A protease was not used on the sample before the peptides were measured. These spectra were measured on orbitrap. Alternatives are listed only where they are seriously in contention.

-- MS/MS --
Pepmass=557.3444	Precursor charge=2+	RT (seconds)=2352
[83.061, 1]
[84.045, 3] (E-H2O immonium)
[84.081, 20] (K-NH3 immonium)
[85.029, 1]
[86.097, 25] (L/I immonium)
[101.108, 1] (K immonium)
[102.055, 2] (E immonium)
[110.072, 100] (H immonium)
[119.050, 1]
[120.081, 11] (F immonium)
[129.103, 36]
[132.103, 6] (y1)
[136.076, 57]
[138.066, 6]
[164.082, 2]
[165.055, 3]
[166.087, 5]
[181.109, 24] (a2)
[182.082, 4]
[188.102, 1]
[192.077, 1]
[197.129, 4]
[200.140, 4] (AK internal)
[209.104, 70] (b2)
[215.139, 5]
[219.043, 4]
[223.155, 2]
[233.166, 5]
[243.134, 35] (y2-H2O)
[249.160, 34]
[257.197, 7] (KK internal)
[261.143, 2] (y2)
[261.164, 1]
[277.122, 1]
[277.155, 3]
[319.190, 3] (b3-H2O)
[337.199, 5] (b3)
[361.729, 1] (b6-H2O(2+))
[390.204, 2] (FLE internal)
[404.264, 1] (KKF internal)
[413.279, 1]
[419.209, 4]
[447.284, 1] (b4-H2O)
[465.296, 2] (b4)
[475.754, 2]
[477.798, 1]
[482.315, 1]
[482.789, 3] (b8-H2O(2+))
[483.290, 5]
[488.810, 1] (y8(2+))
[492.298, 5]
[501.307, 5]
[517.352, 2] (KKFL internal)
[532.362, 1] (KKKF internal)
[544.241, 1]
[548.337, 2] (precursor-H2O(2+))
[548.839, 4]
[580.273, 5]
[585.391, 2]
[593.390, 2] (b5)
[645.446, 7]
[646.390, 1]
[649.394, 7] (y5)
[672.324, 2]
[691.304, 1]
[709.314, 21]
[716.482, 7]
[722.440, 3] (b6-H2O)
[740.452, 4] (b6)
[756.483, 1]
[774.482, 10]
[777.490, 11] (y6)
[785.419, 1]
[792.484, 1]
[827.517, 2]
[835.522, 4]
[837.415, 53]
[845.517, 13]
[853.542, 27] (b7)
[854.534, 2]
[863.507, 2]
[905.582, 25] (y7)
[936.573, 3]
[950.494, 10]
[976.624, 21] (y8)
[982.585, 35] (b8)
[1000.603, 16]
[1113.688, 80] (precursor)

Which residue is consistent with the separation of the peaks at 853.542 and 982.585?
Observed difference: 129.043. Matching residue: glutamate (E). Residue mass: 129.043.

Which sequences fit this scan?
HAKKKFLEL
Probability: 0.99

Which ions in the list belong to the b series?
b2, b3, b4, b5, b6, b7 and b8.

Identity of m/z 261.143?
The peak at m/z 261.143 belongs to y2, i.e. the last 2 residues (EL), charge 1+.

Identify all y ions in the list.
y1, y2, y5, y6, y7 and y8.